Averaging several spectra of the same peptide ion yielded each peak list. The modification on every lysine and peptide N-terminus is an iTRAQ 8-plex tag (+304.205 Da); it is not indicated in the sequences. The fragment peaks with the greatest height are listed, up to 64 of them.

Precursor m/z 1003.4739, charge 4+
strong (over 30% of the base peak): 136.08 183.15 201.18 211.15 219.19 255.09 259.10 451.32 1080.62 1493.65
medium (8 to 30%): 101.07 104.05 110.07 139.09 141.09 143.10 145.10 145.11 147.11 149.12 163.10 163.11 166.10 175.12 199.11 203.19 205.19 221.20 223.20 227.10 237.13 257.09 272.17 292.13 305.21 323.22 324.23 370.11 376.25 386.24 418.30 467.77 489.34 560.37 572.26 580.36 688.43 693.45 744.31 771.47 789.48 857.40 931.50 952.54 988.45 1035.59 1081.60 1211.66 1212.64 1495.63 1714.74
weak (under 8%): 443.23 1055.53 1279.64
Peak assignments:
immonium Y 136.08
y12 1493.65
b7 1080.62
b1 376.25
b2 489.34
cleaved tag 305.21
b5 789.48
y1 175.12
immonium M 104.05
b8 1211.66
b4 688.43
y6 744.31
b3 560.37
immonium H 110.07
immonium Q 101.07
b6 952.54
y4 572.26
b8 isotope 1212.64
y8 988.45
int(PII) 324.23
y7 857.40
b5-H2O 771.47
y3 443.23
Best hit: ALAQTYQMPIIGYTPETN[Deamidated]GYPYNMMLGDEHMR
How sure: probable, 85%
Other contenders: none in contention
PTMs: deamidation on N18 | Calculated monoisotopic mass: 4009.8666 Da | Explained intensity: 40% | From protein: Fructoselysine 3-epimerase (frlC, P45541)

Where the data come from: The biological material was derived from Escherichia coli. Fragmentation: HCD.